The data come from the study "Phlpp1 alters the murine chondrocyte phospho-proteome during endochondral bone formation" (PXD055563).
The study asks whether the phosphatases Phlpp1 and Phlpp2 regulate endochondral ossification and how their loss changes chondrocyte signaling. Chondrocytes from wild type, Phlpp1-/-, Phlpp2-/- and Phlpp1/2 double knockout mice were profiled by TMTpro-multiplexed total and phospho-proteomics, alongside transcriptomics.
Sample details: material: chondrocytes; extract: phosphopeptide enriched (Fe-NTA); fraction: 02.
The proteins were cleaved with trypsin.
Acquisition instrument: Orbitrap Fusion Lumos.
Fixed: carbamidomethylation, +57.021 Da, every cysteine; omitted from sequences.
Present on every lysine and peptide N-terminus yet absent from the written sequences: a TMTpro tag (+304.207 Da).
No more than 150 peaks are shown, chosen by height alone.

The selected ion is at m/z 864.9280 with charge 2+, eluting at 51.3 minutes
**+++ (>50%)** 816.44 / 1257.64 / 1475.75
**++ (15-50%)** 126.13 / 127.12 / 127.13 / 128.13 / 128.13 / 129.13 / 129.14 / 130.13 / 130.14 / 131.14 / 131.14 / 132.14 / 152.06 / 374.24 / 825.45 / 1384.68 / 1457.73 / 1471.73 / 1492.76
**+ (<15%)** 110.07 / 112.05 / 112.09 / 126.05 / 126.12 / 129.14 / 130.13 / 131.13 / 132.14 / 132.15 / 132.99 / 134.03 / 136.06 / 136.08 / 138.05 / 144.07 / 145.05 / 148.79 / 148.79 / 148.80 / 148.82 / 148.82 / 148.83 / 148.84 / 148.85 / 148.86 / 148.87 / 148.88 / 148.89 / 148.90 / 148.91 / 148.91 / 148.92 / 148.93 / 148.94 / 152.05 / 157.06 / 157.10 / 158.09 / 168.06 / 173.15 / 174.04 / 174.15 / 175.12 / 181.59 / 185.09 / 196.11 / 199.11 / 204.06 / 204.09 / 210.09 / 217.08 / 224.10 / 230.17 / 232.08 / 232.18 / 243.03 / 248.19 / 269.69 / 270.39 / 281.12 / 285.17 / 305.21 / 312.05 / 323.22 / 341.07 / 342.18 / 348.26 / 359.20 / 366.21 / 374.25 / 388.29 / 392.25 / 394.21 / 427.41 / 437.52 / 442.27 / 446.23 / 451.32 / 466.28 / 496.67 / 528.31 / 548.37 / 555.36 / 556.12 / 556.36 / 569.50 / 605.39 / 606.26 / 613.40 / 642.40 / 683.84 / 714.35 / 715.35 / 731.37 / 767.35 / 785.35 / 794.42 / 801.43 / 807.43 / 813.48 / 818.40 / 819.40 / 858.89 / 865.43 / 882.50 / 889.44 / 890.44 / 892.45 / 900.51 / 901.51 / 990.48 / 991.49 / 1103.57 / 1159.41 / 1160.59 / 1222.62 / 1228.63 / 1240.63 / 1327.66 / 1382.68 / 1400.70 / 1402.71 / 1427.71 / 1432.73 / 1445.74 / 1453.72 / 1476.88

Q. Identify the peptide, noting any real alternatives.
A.
  S(ph)PGLTASPTSSPSR | near certain

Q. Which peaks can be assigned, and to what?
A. 175.12 -> y(1) | 359.20 -> y(3) | 446.23 -> y(4) | 731.37 -> y(7) | 818.40 -> y(8) | 889.44 -> y(9) | 990.48 -> y(10) | 1103.57 -> y(11) | 1160.59 -> y(12) | 1257.64 -> y(13) | 158.09 -> y(1)-NH3 | 342.18 -> y(3)-NH3 | 528.31 -> b(3)-H3PO4 | 813.48 -> b(6)-H3PO4 | 900.51 -> b(7)-H3PO4 | 112.09 -> imm(R-NH3) | 305.21 -> intact tag | 126.12 -> tag reporter | 126.13 -> tag reporter | 127.12 -> tag reporter | 127.13 -> tag reporter | 128.13 -> tag reporter | 128.13 -> tag reporter | 129.13 -> tag reporter | 129.14 -> tag reporter | 129.14 -> tag reporter | 130.13 -> tag reporter | 130.13 -> tag reporter | 130.14 -> tag reporter | 131.13 -> tag reporter | 131.14 -> tag reporter | 131.14 -> tag reporter | 132.14 -> tag reporter | 132.14 -> tag reporter | 132.15 -> tag reporter | 991.49 -> y(10) 13C

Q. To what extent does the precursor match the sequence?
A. -0.1 ppm, based on a calculated m/z of 864.9281.

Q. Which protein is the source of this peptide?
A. FHF complex subunit HOOK-interacting protein 1B (Fhip1b, Q3U2I3), residues 523 to 536.

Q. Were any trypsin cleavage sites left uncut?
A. Missed sites: 0.